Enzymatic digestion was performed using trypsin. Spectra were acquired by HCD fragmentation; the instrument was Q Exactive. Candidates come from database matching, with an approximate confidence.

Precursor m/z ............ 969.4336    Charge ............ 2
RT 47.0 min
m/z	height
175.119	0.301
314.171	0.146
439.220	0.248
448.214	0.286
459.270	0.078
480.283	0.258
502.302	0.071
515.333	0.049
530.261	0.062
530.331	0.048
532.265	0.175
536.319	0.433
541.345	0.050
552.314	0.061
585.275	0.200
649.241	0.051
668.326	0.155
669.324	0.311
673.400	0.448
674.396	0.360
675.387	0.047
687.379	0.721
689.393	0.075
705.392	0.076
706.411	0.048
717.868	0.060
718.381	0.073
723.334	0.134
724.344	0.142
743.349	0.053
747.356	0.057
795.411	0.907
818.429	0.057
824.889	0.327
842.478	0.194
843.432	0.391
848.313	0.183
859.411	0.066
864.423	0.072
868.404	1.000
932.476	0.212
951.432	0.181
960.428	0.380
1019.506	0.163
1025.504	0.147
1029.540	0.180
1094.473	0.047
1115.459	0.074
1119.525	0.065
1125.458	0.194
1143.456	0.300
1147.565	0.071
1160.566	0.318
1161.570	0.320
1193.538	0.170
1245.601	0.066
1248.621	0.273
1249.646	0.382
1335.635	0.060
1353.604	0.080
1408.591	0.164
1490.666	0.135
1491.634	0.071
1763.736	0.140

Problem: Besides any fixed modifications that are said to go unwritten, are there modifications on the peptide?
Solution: No modification to report.

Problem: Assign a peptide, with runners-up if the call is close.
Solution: {"SDSPSESTQSHPLHGTDR": 0.99}

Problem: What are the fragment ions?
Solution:
175.119 → y1
448.214 → y4
585.275 → y5
668.326 → y12^2
724.344 → y13-NH3^2
795.411 → y7
824.889 → y15^2
859.411 → y16-H2O^2
868.404 → y16^2
932.476 → y8
960.428 → p-H2O^2
1019.506 → y9
1115.459 → a11
1125.458 → b11-H2O
1143.456 → b11
1147.565 → y10
1248.621 → y11
1335.635 → y12
1353.604 → b13
1490.666 → b14
1763.736 → b17

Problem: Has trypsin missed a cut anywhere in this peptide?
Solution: None.

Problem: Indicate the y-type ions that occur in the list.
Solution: y1, y4, y5, y7, y8, y9, y10, y11, y12, y15 and y16.

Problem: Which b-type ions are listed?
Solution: b11, b13, b14 and b17.